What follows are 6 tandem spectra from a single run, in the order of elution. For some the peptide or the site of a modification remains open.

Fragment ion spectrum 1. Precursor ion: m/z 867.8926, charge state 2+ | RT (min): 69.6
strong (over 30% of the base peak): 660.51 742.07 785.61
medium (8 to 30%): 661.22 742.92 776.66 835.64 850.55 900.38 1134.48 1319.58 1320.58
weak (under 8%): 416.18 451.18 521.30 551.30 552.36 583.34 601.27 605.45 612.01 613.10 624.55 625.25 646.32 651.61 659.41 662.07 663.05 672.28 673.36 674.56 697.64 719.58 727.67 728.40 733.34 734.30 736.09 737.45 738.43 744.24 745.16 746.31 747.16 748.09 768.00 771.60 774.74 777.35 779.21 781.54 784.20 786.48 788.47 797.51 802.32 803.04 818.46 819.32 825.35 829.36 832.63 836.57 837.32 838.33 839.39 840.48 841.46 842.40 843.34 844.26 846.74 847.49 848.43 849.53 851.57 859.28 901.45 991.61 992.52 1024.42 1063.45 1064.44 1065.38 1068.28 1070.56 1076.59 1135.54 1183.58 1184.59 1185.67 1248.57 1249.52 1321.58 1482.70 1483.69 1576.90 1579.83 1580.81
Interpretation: [TMTpro]-GTC[Carbamidomethyl]NYYANAYSF
Est. probability: 0.90
Molecular formula: C72[13C]7H108N16[15N]2O24S | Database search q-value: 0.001
Marked peaks:
- 416.18: y3+
- 601.27: y5+
- 672.28: y6+
- 737.45: b4+
- 900.38: b5+
- 1063.45: b6+
- 1134.48: b7+
- 1248.57: b8+
- 1319.58: b9+
- 673.36: y6+ 13C
- 901.45: b5+ 13C
- 1064.44: b6+ 13C
- 1135.54: b7+ 13C
- 1249.52: b8+ 13C
- 1320.58: b9+ 13C

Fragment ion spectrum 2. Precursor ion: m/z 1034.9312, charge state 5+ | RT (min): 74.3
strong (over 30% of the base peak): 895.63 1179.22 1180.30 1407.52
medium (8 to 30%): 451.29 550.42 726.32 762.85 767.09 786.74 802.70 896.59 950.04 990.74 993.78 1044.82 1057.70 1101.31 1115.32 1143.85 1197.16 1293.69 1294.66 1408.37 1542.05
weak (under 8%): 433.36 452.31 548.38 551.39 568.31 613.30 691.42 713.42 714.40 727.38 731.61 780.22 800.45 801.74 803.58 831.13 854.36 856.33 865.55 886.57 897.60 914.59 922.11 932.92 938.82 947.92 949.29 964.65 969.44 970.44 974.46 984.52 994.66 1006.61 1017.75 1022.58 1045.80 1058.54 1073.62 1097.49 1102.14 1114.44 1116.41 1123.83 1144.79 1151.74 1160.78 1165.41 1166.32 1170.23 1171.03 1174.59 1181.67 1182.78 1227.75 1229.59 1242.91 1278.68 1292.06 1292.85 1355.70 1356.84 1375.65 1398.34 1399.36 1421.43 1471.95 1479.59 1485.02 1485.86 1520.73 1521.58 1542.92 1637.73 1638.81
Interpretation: [TMTpro]-K[TMTpro]QPPGSEEAAGEPVQN[Deamidated]GAPEEEQLPPESSYSLLAENSYVK[TMTpro] with an M+1 precursor
Est. probability: 0.85
Molecular formula: C208[13C]21H357N49[15N]6O79
Marked peaks:
- 451.29: y1+
- 550.42: y2+
- 713.42: y3+
- 800.45: y4+
- 914.59: y5+
- 1044.82: y16++
- 1101.31: y17++
- 1407.52: y22++
- 865.55: b2+
- 767.09: b9++
- 802.70: b10++
- 895.63: b12++
- 993.78: b14++
- 1057.70: b15++
- 1115.32: b16++
- 1143.85: b17++
- 1179.22: b18++
- 1356.84: b21++
- 1542.05: b24++
- 452.31: y1+ 13C
- 551.39: y2+ 13C

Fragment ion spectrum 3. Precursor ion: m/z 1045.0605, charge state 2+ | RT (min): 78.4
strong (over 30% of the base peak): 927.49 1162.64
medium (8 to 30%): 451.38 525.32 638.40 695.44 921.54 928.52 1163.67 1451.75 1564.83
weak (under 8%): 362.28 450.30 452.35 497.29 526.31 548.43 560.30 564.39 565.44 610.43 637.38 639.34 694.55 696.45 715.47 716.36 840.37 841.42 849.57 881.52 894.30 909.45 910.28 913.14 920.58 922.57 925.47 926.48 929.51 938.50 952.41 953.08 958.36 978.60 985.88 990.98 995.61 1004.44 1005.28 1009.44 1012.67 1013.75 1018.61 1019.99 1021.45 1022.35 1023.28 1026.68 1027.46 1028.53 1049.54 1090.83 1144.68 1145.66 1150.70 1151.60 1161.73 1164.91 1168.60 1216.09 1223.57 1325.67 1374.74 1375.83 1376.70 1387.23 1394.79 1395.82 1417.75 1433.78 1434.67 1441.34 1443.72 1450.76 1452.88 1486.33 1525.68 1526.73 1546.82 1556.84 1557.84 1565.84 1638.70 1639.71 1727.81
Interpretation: [TMTpro]-GYLGPEQLPDC[Trioxidation]LK[TMTpro]
Est. probability: 0.90
Molecular formula: C80[13C]14H151N17[15N]4O29S | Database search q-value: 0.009
Marked peaks:
- 451.38: y1+
- 564.39: y2+
- 715.47: y3+
- 927.49: y5+
- 1168.60: y7+
- 1394.79: y9+
- 1451.75: y10+
- 1564.83: y11+
- 525.32: b2+
- 638.40: b3+
- 695.44: b4+
- 921.54: b6+
- 1162.64: b8+
- 1374.74: b10+
- 1525.68: b11+
- 1638.70: b12+
- 909.45: y5-H2O+
- 1150.70: y7-H2O+
- 1433.78: y10-H2O+
- 1144.68: b8-H2O+
- 452.35: y1+ 13C
- 526.31: b2+ 13C
- 565.44: y2+ 13C
- 639.34: b3+ 13C
- 696.45: b4+ 13C
- 716.36: y3+ 13C
- 910.28: y5-H2O+ 13C
- 922.57: b6+ 13C
- 928.52: y5+ 13C
- 1163.67: b8+ 13C
- 1375.83: b10+ 13C
- 1395.82: y9+ 13C
- 1434.67: y10-H2O+ 13C
- 1452.88: y10+ 13C
- 1526.73: b11+ 13C
- 1565.84: y11+ 13C
- 1639.71: b12+ 13C

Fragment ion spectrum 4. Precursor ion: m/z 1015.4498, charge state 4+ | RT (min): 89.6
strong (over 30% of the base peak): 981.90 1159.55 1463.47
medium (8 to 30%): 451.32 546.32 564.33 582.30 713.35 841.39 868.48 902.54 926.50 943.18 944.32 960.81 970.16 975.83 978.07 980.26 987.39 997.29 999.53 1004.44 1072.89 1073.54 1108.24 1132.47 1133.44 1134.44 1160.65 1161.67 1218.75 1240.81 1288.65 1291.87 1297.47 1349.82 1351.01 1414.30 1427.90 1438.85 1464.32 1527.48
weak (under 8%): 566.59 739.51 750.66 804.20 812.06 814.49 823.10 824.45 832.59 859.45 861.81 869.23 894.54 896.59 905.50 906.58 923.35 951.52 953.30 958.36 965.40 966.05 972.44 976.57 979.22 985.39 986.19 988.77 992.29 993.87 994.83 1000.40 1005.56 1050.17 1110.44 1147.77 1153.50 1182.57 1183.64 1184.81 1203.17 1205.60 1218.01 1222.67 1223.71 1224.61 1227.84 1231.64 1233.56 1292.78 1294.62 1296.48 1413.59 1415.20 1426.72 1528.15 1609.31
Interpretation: [TMTpro]-LEITNC[Carbamidomethyl]FPFPQHTEDDADFDEVQYQMEMM[Oxidation]R with an M+2 precursor
Est. probability: 0.45
Other candidates: [TMTpro]-LEITNC[Carbamidomethyl]FPFPQHTEDDADFDEVQYQMEM[Oxidation]MR with an M+2 precursor (0.40); [TMTpro]-LEITN[Deamidated]C[Carbamidomethyl]FPFPQHTEDDADFDEVQYQMEM[Oxidation]MR with an M+1 precursor (0.05)
Marked peaks (top candidate):
- 582.30: y4+
- 713.35: y5+
- 841.39: y6+
- 1004.44: y7+
- 1132.47: y8+
- 1231.64: y9+
- 1182.57: b7+
- 1426.72: b9+
- 1291.87: b19++
- 1463.47: b22++
- 1527.48: b23++
- 564.33: y4-H2O+
- 987.39: y7-NH3+
- 1005.56: y7+ 13C
- 1133.44: y8+ 13C
- 1183.64: b7+ 13C

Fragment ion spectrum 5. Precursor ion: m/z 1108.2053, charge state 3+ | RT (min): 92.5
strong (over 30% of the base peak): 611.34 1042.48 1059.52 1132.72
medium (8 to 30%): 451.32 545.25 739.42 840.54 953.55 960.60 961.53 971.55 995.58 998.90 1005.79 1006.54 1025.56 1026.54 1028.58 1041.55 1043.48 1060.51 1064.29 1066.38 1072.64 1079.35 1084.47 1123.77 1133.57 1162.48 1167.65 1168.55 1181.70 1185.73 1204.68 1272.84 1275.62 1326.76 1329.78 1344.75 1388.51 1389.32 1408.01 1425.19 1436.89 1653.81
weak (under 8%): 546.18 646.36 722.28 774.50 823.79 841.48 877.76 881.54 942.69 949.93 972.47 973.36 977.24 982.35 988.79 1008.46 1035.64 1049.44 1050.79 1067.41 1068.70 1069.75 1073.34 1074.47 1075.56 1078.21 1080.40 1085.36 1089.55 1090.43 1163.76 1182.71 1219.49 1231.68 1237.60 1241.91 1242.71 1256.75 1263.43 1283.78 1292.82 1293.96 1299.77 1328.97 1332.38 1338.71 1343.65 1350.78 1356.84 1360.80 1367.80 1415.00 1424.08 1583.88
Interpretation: M[Oxidation]NTLLANGEVPGLFEGDEYATLMTQC[Carbamidomethyl]K[TMTpro]
Est. probability: 0.99
Molecular formula: C137[13C]7H229N33[15N]2O48S3 | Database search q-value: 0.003
Marked peaks:
- 451.32: y1+
- 611.34: y2+
- 739.42: y3+
- 840.54: y4+
- 971.55: y5+
- 1185.73: y7+
- 1256.75: y8+
- 998.90: y14++
- 1132.72: y17++
- 1332.38: y21++
- 1367.80: y22++
- 774.50: b7+
- 960.60: b9+
- 1059.52: b10+
- 1326.76: b13+
- 1292.82: b24++
- 1356.84: b25++
- 1436.89: b26++
- 953.55: y5-H2O+
- 1123.77: y17-H2O++
- 1041.55: b10-H2O+
- 1042.48: b10-NH3+
- 1084.47: y16++ or y6+
- 1167.65: y7-H2O+ or b22-H2O++
- 841.48: y4+ 13C
- 961.53: b9+ 13C
- 972.47: y5+ 13C
- 1043.48: b10-NH3+ 13C
- 1060.51: b10+ 13C

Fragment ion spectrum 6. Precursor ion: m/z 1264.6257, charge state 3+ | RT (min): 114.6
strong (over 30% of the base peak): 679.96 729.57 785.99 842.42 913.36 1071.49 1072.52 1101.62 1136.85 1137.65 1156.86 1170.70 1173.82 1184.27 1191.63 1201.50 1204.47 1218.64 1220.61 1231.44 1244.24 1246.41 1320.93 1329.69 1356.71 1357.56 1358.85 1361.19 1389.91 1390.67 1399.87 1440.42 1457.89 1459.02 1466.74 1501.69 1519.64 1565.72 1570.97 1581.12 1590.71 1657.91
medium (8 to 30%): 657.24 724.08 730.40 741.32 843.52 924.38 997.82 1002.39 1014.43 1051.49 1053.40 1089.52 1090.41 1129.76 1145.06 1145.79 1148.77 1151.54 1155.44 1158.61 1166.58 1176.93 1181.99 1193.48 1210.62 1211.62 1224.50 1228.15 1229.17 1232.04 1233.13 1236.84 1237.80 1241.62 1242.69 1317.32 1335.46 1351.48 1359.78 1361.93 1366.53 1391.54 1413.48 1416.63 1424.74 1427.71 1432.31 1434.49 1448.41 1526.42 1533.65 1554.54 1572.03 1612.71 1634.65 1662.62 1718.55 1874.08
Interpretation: [TMTpro]-VLVNLSEDALVLSSEEGAAAYNGIGTATN[Deamidated]GSFC[Carbamidomethyl]R with an M+1 precursor
Est. probability: 0.80
Marked peaks:
- 741.32: y6+
- 842.42: y7+
- 913.36: y8+
- 1014.43: y9+
- 1071.49: y10+
- 1241.62: y12+
- 1366.53: y27++
- 1358.85: b10+
- 1457.89: b11+
- 1570.97: b12+
- 1657.91: b13+
- 1874.08: b15+
- 1101.62: b19++
- 1218.64: b21++
- 1361.19: b24++
- 1166.58: y11-H2O+
- 1072.52: y10+ 13C
- 1359.78: b10+ 13C
- 1459.02: b11+ 13C
- 1572.03: b12+ 13C

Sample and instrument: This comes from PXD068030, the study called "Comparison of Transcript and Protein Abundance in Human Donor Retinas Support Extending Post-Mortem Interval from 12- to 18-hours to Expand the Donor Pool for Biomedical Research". The sample under study is from Homo sapiens. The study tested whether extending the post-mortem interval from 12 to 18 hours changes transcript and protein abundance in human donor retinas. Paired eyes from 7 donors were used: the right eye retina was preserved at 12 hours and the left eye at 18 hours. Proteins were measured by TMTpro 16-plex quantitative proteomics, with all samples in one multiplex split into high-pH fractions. Sample details: material: retina (macular punch inferior to fovea); mixed in multiplex: post-mortem interval 12 h and 18 h, 7 donors; fraction: high pH fraction 23% acetonitrile. Digestion protease: trypsin. Fragmentation was carried out by CID, with Orbitrap Eclipse as the instrument. MS2 resolution: low (0.5 m/z tolerance).